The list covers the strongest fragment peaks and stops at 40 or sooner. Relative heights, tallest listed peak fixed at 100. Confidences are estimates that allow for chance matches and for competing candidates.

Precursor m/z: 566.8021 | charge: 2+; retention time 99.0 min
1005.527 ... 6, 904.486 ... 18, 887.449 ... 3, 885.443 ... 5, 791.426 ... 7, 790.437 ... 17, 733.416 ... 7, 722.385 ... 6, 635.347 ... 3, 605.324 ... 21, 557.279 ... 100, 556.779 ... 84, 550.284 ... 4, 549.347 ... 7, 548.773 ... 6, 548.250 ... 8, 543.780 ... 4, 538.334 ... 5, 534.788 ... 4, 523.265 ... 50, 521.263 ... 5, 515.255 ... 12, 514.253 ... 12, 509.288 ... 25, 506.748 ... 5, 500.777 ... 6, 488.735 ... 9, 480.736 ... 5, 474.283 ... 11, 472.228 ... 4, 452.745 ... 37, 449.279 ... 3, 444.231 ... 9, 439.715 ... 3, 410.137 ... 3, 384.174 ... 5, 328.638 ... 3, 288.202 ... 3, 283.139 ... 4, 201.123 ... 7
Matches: {"DINGKMWLR": "confident"}
Modifications: none | Molecular formula: C50H81N15O13S | Theoretical neutral mass: 1131.5859 Da | Mass error: +3.3 ppm | Bond coverage: 7 of 8 | Protein match: E3 ubiquitin-protein ligase RNF213 (RNF213, Q63HN8) | Residues: 2081-2089 | Species: Homo sapiens | Precursor neutral mass: 1131.590 Da
Peaks accounted for:
1005.527 ... 6 ?, 904.486 ... 18 y7, 887.449 ... 3 y7-NH3, 885.443 ... 5 ?, 791.426 ... 7 ?, 790.437 ... 17 y6, 733.416 ... 7 y5, 722.385 ... 6 ?, 635.347 ... 3 ?, 605.324 ... 21 y4, 557.279 ... 100 ?, 556.779 ... 84 ?, 550.284 ... 4 ?, 549.347 ... 7 ?, 548.773 ... 6 ?, 548.250 ... 8 ?, 543.780 ... 4 ?, 538.334 ... 5 ?, 534.788 ... 4 ?, 523.265 ... 50 ?, 521.263 ... 5 ?, 515.255 ... 12 ?, 514.253 ... 12 ?, 509.288 ... 25 y8^2, 506.748 ... 5 ?, 500.777 ... 6 y8-NH3^2, 488.735 ... 9 ?, 480.736 ... 5 ?, 474.283 ... 11 y3, 472.228 ... 4 ?, 452.745 ... 37 y7^2, 449.279 ... 3 ?, 444.231 ... 9 y7-NH3^2, 439.715 ... 3 ?, 410.137 ... 3 ?, 384.174 ... 5 ?, 328.638 ... 3 ?, 288.202 ... 3 y2, 283.139 ... 4 ?, 201.123 ... 7 a2

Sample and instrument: The material is from Homo sapiens. The sample: material: peripheral blood mononuclear cells; clinical group: acute myeloid leukemia; extract: HLA-bound peptides (immunoprecipitation). The analysis was done without digesting the sample with a protease. Peptide fragmentation: CID.